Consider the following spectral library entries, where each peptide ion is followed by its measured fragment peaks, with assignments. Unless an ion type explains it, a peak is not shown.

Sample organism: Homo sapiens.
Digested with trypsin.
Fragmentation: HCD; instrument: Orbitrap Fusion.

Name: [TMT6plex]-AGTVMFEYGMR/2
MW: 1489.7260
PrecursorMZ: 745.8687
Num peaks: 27
120.0804 352 immonium F
136.0755 383 immonium Y
158.0925 231 y1-NH3
175.1182 599 y1
230.1694 999 whole tag
273.2126 282 a1
277.1177 108 int. FE
289.1330 120 y2-NH3
301.2060 323 b1
346.1523 135 y3-NH3
358.2282 121 b2
431.2784 132 a3
459.2741 285 b3
509.2175 229 y4-NH3
526.2402 515 y4
530.3469 146 a4
558.3420 448 b4
689.3837 725 b5
802.3465 99 y6
808.4551 100 a6
836.4519 267 b6
933.3942 158 y7
937.5031 77 a7
965.4916 403 b7
1128.5430 84 b8
1185.5836 94 b9
1190.5156 251 y10
Estimated confidence: confident, 99%

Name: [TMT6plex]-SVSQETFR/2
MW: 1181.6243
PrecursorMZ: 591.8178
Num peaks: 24
120.0804 718 immonium F
158.0917 296 y1-NH3
175.1180 982 y1
216.0980 105 int. SQ
221.1278 173 int. TF-CO
230.1697 999 whole tag
249.1234 96 int. TF
289.2064 139 a1
305.1611 247 y2-NH3
317.2005 396 b1
322.1869 142 y2
388.2743 109 a2
416.2693 348 b2
423.2352 308 y3
503.3010 349 b3
583.3101 101 parent-NH3(2+)
631.3576 490 b4
732.4083 193 a5
760.4024 686 b5
767.3634 271 y6
833.4528 116 a6
843.4348 148 b6-H2O
861.4506 359 b6
866.4243 233 y7
Estimated confidence: confident, 99%

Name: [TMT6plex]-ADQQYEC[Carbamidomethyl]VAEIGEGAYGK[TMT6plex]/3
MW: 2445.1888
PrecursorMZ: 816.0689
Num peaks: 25
133.0426 362 immonium C(cam)
136.0753 669 immonium Y
171.1124 140 int. VA
201.0865 204 int. AE
230.1696 608 whole tag
244.0927 135 int. DQ
293.1130 116 int. YE
376.2751 316 y1
416.2338 209 b2
433.2962 973 y2
544.2901 225 b3
596.3588 827 y3
667.3953 251 y4
672.3490 999 b4
724.4172 593 y5
835.4147 505 b5
853.4606 190 y6
910.4808 699 y7
964.4556 779 b6
1023.5638 153 y8
1096.4886 153 a7
1124.4838 553 b7
1223.5616 255 b8
1294.5940 168 b9
1423.6306 214 b10
Estimated confidence: confident, 99%